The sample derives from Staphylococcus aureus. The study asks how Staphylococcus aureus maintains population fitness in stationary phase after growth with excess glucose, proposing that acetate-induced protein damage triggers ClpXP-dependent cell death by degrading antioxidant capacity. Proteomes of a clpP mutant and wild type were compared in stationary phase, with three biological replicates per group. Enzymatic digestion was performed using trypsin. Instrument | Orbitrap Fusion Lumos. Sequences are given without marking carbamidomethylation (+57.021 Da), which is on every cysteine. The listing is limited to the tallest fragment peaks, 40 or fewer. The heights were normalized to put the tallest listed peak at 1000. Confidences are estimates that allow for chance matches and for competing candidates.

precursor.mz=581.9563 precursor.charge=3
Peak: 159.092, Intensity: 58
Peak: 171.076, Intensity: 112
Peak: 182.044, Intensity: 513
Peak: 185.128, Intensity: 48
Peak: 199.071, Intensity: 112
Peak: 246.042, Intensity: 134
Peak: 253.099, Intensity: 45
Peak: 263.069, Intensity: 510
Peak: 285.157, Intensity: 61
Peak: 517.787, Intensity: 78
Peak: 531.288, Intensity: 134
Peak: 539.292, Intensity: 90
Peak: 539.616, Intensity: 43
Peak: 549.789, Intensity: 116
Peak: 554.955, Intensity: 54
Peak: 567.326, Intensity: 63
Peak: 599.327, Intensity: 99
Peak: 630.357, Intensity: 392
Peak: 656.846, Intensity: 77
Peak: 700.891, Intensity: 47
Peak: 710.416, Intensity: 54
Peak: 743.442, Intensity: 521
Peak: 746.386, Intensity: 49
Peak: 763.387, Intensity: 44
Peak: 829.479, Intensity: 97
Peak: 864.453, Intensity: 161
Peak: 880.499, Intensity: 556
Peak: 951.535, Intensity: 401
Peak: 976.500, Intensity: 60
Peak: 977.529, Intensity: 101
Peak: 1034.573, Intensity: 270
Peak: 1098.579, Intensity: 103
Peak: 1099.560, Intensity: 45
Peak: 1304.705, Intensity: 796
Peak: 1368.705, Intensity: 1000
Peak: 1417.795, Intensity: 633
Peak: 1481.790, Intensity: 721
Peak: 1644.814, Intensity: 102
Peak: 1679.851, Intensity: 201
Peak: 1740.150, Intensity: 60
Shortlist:
1. DM(ox)LGNVM(ox)AHLVENIR (high)
Mods: oxidation on M2 and oxidation on M7
Elemental formula: C72H122N22O24S2
Calculated mass: 1742.8444 Da
Precursor error: +1.5 ppm
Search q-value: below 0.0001
Species: Staphylococcus aureus
Measured neutral mass: 1742.847 Da
Marked peaks:
- 1368.705: y12
- 1304.705: y12-CH4SO
- 1481.790: y13
- 1417.795: y13-CH4SO
- 880.499: y7
- 743.442: y6
- 263.069: b2
- 951.535: y8
- 630.357: y5
- 1034.573: y9-CH4SO
- 531.288: y4
- 549.789: y9^2+
- 199.071: b2-CH4SO
- 1098.579: y9
- 599.327: y10^2+
- 517.787: y9-CH4SO^2+
- 567.326: y10-CH4SO^2+
- 285.157: internal LGN